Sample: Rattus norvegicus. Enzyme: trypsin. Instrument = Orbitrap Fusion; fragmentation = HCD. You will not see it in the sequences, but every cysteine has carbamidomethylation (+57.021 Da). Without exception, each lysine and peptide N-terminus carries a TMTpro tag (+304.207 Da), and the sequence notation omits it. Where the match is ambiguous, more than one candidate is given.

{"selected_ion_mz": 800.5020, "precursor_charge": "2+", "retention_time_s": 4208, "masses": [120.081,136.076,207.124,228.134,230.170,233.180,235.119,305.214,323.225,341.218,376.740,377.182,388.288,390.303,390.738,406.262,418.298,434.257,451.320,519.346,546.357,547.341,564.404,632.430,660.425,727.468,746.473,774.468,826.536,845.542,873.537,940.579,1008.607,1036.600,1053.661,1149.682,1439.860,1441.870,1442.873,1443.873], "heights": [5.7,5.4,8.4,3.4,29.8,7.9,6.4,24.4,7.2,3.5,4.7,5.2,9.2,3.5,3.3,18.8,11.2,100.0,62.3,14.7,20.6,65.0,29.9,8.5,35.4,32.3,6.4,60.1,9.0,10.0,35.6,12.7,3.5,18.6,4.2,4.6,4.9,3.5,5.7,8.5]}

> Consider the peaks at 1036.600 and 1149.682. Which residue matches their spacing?
The residue mass of leucine or isoleucine (L/I) is 113.084, which matches the gap of 113.082.

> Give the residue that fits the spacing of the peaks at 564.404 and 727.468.
The gap is 163.064, which matches tyrosine (Y), residue mass 163.063.

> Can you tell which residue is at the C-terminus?
It is lysine (K).

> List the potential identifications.
ELINVYLK, 0.99

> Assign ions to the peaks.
[(434.257, "b1"), (547.341, "b2"), (451.320, "y1"), (774.468, "b4"), (873.537, "b5"), (660.425, "b3"), (727.468, "y3"), (564.404, "y2"), (305.214, "whole tag"), (406.262, "a1"), (1036.600, "b6"), (519.346, "a2"), (940.579, "y5"), (845.542, "a5"), (826.536, "y4"), (632.430, "a3"), (746.473, "a4"), (136.076, "Y immonium"), (377.182, "NVY internal"), (1149.682, "b7"), (1053.661, "y6"), (1008.607, "a6"), (341.218, "LIN internal"), (228.134, "IN internal")]